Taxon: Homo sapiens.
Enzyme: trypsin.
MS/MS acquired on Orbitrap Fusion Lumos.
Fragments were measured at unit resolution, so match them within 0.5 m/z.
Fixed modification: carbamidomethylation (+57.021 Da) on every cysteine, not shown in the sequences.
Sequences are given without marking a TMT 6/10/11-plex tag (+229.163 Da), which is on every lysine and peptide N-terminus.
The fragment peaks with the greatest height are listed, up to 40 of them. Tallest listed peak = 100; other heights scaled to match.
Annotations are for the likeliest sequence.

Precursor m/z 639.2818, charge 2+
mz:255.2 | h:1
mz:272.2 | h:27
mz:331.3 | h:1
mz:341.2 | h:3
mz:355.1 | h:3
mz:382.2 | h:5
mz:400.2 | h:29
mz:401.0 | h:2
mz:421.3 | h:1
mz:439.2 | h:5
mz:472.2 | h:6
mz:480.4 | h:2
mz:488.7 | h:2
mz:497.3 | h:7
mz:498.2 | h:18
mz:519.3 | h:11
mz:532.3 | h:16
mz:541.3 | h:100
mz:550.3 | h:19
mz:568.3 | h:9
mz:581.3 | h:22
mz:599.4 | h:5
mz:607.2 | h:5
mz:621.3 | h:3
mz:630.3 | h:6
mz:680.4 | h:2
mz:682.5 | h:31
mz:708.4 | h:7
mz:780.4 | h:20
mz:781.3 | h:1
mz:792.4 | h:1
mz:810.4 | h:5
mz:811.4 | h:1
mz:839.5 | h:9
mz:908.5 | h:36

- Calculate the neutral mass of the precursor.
  That works out to 1276.549 Da: (m/z − 1.00728) × 2.

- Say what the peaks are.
  272.2: y2 +PR, 439.2: y3 +S(ph), 780.4: y6 +PIM, 498.2: b2 +TS(ph), 708.4: b4 +PI, 839.5: b5 +M, 341.2: y3-98, 472.2: y4-98, 682.5: y6-98, 400.2: b2-98, 497.3: b3-98, 908.5: b6-98, 630.3: p-18^2+, 781.3: y6 13C

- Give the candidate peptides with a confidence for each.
  TS(ph)PIMS(ph)PR (0.98)